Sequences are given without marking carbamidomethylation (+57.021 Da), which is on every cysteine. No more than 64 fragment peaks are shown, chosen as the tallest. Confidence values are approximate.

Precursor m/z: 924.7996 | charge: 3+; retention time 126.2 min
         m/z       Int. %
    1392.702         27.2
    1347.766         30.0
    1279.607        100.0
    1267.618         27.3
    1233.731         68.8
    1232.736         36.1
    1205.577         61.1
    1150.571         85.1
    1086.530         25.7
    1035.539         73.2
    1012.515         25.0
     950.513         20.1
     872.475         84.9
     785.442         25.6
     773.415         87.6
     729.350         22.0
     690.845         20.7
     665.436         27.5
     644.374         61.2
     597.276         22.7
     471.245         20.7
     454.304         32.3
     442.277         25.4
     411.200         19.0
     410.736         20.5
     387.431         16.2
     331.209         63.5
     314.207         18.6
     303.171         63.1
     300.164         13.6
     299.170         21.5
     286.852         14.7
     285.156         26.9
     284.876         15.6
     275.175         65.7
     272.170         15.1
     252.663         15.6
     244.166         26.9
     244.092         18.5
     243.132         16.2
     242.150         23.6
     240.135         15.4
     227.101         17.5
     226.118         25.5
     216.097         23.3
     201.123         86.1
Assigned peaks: 331.21 y3 +GVR; 644.37 y6 +AIE; 773.42 y7 +E; 872.48 y8 +V; 1035.54 y9 +Y; 1150.57 y10 +D; 1279.61 y11 +E; 1392.70 y12 +L; 411.20 b3 +[Gln->pyro-Glu]-QWI; 1267.62 b11; 690.85 b12++ +L; 299.17 int(IQG); 471.25 int(LLED)
Best match: [Gln->pyro-Glu]-QWIQGGKQETQLLEDYVEAIEGVR
Reliability: 90%
Other candidates: none
Modifications: cyclisation to pyroglutamate on the N-terminus | Formula: C123H190N32O41 | Calculated monoisotopic mass: 2771.3766 Da | Bonds covered: 10 of 23 | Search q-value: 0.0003 | Neutral mass: 2771.377 Da

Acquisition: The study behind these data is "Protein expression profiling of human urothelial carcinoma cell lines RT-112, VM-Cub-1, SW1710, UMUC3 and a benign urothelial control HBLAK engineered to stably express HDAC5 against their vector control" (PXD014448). Species sampled: Homo sapiens. Sample conditions: strain: HBLAK; material: cultured cells; genotype: empty vector control; health: benign urothelial; medium: CnT-Prime epithelial culture medium. Proteins were digested with trypsin. The mass spectrometer used was Q Exactive, with HCD as the fragmentation method.